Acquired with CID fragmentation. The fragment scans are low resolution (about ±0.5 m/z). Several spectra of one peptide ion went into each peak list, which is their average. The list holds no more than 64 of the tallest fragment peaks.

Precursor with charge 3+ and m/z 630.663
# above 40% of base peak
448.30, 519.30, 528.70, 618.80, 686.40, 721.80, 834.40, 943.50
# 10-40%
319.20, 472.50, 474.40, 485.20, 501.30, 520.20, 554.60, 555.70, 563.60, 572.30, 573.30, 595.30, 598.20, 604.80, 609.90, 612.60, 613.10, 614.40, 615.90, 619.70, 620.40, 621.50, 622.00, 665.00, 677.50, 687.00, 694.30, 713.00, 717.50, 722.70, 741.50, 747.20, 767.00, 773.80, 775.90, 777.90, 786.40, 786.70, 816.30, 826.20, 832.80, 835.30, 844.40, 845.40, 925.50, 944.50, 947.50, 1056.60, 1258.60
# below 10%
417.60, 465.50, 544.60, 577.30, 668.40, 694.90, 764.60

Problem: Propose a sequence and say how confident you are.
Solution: EPIYLDIVLSDIAEDGK (prob. 99%)

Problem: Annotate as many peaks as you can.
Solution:
mz,ion
319.20,y3
448.30,y4
519.30,y5
834.40,y8
947.50,y9
474.40,y9++
694.30,y13++
775.90,y14++
832.80,y15++
943.50,b8
472.50,b8++
1056.60,b9
528.70,b9++
572.30,b10++
1258.60,b11
686.40,b12++
721.80,b13++
786.70,b14++
925.50,b8-H2O
677.50,b12-H2O++
713.00,b13-H2O++
844.40,b7 or b15++
520.20,y5 isotope
835.30,y8 isotope
944.50,b8 isotope

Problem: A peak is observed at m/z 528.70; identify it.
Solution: m/z 528.70 represents b9++, namely the first 9 residues (EPIYLDIVL), charge 2+.